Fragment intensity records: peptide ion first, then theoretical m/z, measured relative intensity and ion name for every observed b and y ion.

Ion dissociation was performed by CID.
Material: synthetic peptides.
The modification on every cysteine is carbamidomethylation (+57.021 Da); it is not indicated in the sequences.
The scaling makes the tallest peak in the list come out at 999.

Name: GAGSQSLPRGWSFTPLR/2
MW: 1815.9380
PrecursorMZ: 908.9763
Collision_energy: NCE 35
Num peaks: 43
273.119 30 b4
288.203 15 y2
385.256 246 y3
401.178 40 b5
427.728 40 b9^2
456.238 31 b10^2
482.256 49 y8^2
486.303 116 y4
488.210 47 b6
549.278 72 b11^2
560.307 35 y9^2
601.294 116 b7
608.833 467 y10^2
633.372 163 y5
665.375 347 y11^2
666.328 112 b13^2
698.347 87 b8
708.891 245 y12^2
716.852 58 b14^2
720.404 421 y6
765.378 53 b15^2
772.920 173 y13^2
816.436 194 y14^2
821.920 140 b16^2
844.947 276 y15^2
854.448 636 b9
880.466 341 y16^2
906.483 2 y7
911.469 22 b10
963.505 999 y8
1097.549 175 b11
1119.606 57 y9
1184.581 202 b12
1216.659 164 y10
1329.743 17 y11
1331.649 284 b13
1416.775 127 y12
1432.697 828 b14
1529.750 26 b15
1544.833 25 y13
1631.865 13 y14
1642.834 551 b16
1688.887 24 y15

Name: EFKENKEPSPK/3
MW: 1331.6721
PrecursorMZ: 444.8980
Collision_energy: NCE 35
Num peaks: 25
147.113 33 y1
166.102 1 y3^2
203.110 2 b3^2
214.629 64 y4^2
244.166 245 y2
277.118 15 b2
279.150 37 y5^2
324.653 7 b5^2
331.198 37 y3
343.198 58 y6^2
388.701 24 b6^2
400.219 758 y7^2
405.213 13 b3
428.250 999 y4
453.222 35 b7^2
464.740 113 y8^2
528.788 122 y9^2
534.256 91 b4
545.264 59 b9^2
557.293 164 y5
593.791 253 b10^2
648.299 13 b5
685.388 2 y6
776.394 36 b6
905.436 2 b7

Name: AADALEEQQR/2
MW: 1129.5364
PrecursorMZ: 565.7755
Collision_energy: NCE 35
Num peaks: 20
175.119 41 y1
258.108 175 b3
303.178 176 y2
329.146 186 b4
401.706 21 y6^2
431.236 243 y3
437.225 15 y7^2
442.230 515 b5
494.738 218 y8^2
530.257 29 y9^2
560.279 364 y4
571.272 20 b6
689.321 999 y5
700.315 153 b7
802.405 383 y6
828.373 125 b8
873.442 106 y7
956.432 138 b9
988.469 85 y8
1059.506 1 y9

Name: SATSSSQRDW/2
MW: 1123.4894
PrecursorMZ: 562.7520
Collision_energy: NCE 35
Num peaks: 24
159.076 8 b2
205.097 87 y1
260.124 116 b3
320.124 161 y2
346.162 3 y5^2
347.156 32 b4
389.678 20 y6^2
403.194 2 b8^2
433.194 19 y7^2
434.188 63 b5
460.707 40 b9^2
476.225 251 y3
483.717 999 y8^2
519.236 29 y9^2
521.220 35 b6
604.284 214 y4
649.279 55 b7
691.316 397 y5
778.348 343 y6
805.380 254 b8
865.380 327 y7
920.407 275 b9
966.428 133 y8
1037.465 1 y9

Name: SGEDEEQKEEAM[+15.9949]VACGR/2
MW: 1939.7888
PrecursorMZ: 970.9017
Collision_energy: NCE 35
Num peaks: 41
274.103 7 b3
389.130 56 b4
392.171 163 y3
452.188 23 b8^2
455.199 3 y8^2
463.208 496 y4
518.173 60 b5
519.721 10 y9^2
562.277 387 y5
581.231 10 b10^2
583.768 29 y10^2
616.749 69 b11^2
647.216 219 b6
690.267 6 b12^2
709.312 242 y6
712.319 104 y12^2
775.274 257 b7
775.320 257 b14^2
776.840 546 y13^2
780.349 527 y7
834.354 390 y14^2
855.335 31 b15^2
883.846 16 b16^2
898.875 119 y15^2
903.369 256 b8
909.392 601 y8
927.386 190 y16^2
1032.412 295 b9
1038.434 999 y9
1161.454 479 b10
1166.529 568 y10
1232.491 259 b11
1294.588 360 y11
1379.527 115 b12
1423.630 141 y12
1478.595 254 b13
1549.632 123 b14
1552.673 5 y13
1709.663 47 b15
1766.684 19 b16
1796.743 5 y15

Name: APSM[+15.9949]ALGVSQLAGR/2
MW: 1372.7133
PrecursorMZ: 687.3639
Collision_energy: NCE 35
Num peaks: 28
232.140 75 y2
256.129 13 b3
303.178 85 y3
394.225 4 y8^2
403.165 93 b4
416.262 96 y4
450.767 8 y9^2
474.202 87 b5
486.285 6 y10^2
544.320 101 y5
587.286 233 b6
603.319 74 y12^2
631.352 685 y6
644.307 85 b7
651.845 296 y13^2
730.421 204 y7
743.376 216 b8
787.442 999 y8
830.408 30 b9
900.526 423 y9
958.466 37 b10
971.563 253 y10
1071.550 59 b11
1118.599 44 y11
1142.587 70 b12
1199.609 9 b13
1205.631 116 y12
1302.683 3 y13

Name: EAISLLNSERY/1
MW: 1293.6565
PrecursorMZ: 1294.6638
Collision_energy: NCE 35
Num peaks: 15
401.203 18 b4
467.225 41 y3
514.287 52 b5
554.257 71 y4
627.371 41 b6
668.300 62 y5
741.414 28 b7
781.384 76 y6
828.446 21 b8
894.468 110 y7
957.489 21 b9
981.500 89 y8
1094.584 70 y9
1113.590 904 b10
1165.621 999 y10

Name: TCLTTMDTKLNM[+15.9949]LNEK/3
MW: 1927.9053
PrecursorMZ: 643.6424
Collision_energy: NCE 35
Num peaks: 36
252.145 1 y4^2
262.086 112 b2
276.155 3 y2
375.170 47 b3
382.684 6 y6^2
390.198 3 y3
439.226 7 y7^2
476.217 13 b4
503.273 7 y8^2
503.282 7 y4
553.797 130 y9^2
577.265 4 b5
583.283 7 b10^2
611.311 51 y10^2
640.305 1 b11^2
650.318 3 y5
676.831 46 y11^2
708.305 9 b6
713.822 4 b12^2
727.355 172 y12^2
764.361 18 y6
777.879 524 y13^2
823.332 21 b7
827.386 13 b14^2
834.421 999 y14^2
877.445 25 y7
891.907 9 b15^2
914.436 34 y15^2
924.380 2 b8
1005.540 2 y8
1052.475 3 b9
1106.587 3 y9
1165.559 1 b10
1221.614 2 y10
1279.602 1 b11
1352.655 1 y11

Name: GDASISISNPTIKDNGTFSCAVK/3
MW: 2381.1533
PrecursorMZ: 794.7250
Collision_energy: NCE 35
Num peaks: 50
239.128 3 y4^2
244.093 20 b3
246.181 6 y2
317.218 16 y3
331.125 26 b4
356.178 14 y6^2
435.213 17 y8^2
444.209 82 b5
477.249 19 y4
492.234 52 y9^2
531.241 35 b6
564.281 71 y5
613.795 130 y11^2
642.843 20 b13^2
644.325 68 b7
670.337 28 y12^2
700.357 85 b14^2
711.349 117 y6
731.357 88 b8
757.378 181 b15^2
769.388 232 y14^2
785.889 290 b16^2
812.397 49 y7
826.409 230 y15^2
836.413 77 b17^2
845.400 27 b9
869.419 325 y8
869.925 325 y16^2
909.947 25 b18^2
926.467 233 y17^2
942.453 10 b10
953.463 231 b19^2
969.983 999 y18^2
983.461 50 y9
1026.525 159 y19^2
1033.478 60 b20^2
1043.500 18 b11
1068.997 41 b21^2
1070.041 68 y20^2
1098.488 22 y10
1105.560 35 y21^2
1118.531 85 b22^2
1156.584 35 b12
1226.583 4 y11
1284.679 6 b13
1339.667 5 y12
1399.706 7 b14
1440.715 1 y13
1671.818 1 b17
1818.887 1 b18

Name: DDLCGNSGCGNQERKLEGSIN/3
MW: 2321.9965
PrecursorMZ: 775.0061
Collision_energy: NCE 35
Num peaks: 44
231.061 7 b2
246.145 7 y2
333.177 2 y3
344.145 59 b3
390.198 13 y4
458.764 9 y8^2
504.176 64 b4
519.241 10 y5
523.285 10 y9^2
561.197 20 b5
587.315 15 y10^2
632.325 9 y6
644.336 23 y11^2
672.847 82 y12^2
675.240 38 b6
752.862 48 y13^2
760.420 16 y7
762.272 57 b7
781.373 25 y14^2
782.299 9 b14^2
819.294 10 b8
824.889 241 y15^2
846.347 10 b15^2
881.910 168 y16^2
902.889 146 b16^2
910.421 999 y17^2
916.521 15 y8
967.410 102 b17^2
979.324 12 b9
990.437 758 y18^2
995.921 15 b18^2
1036.346 3 b10
1039.437 59 b19^2
1045.564 4 y9
1046.979 98 y19^2
1095.979 407 b20^2
1104.492 3 y20^2
1150.389 7 b11
1173.622 3 y10
1278.447 4 b12
1287.665 5 y11
1344.687 1 y12
1407.490 3 b13
1563.591 3 b14

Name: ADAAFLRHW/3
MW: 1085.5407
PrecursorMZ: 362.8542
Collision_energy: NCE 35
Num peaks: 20
187.071 108 b2
205.097 18 y1
249.632 1 y3^2
258.108 11 b3
306.174 7 y4^2
329.146 2 b4
342.156 4 y2
373.203 1 b7^2
379.708 133 y5^2
415.227 99 y6^2
441.733 22 b8^2
450.746 999 y7^2
476.214 1 b5
498.257 3 y3
508.259 365 y8^2
589.298 1 b6
611.341 4 y4
745.399 1 b7
758.410 3 y5
829.447 1 y6

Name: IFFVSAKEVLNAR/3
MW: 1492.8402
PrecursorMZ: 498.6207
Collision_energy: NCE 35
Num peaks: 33
175.119 2 y1
180.603 1 y3^2
237.145 4 y4^2
246.156 4 y2
261.160 117 b2
286.679 4 y5^2
351.201 2 y6^2
360.199 29 y3
397.234 3 b7^2
408.228 30 b3
415.248 17 y7^2
450.767 16 y8^2
461.755 9 b8^2
473.283 50 y4
494.283 2 y9^2
507.297 6 b4
511.289 12 b9^2
543.817 68 y10^2
567.832 9 b10^2
572.352 14 y5
594.329 3 b5
617.351 999 y11^2
624.853 1 b11^2
660.372 1 b12^2
665.366 5 b6
690.885 128 y12^2
701.394 17 y6
793.461 2 b7
829.489 2 y7
922.503 14 b8
987.558 1 y9
1021.572 8 b9
1134.656 1 b10

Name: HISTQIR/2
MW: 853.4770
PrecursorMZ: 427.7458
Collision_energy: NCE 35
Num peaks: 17
175.119 207 y1
220.119 10 b4^2
251.150 367 b2
259.158 24 y4^2
284.148 36 b5^2
288.203 97 y2
302.674 24 y5^2
338.182 62 b3
340.690 70 b6^2
359.216 64 y6^2
416.262 160 y3
439.230 20 b4
517.309 129 y4
567.289 228 b5
604.341 999 y5
680.373 63 b6
717.425 362 y6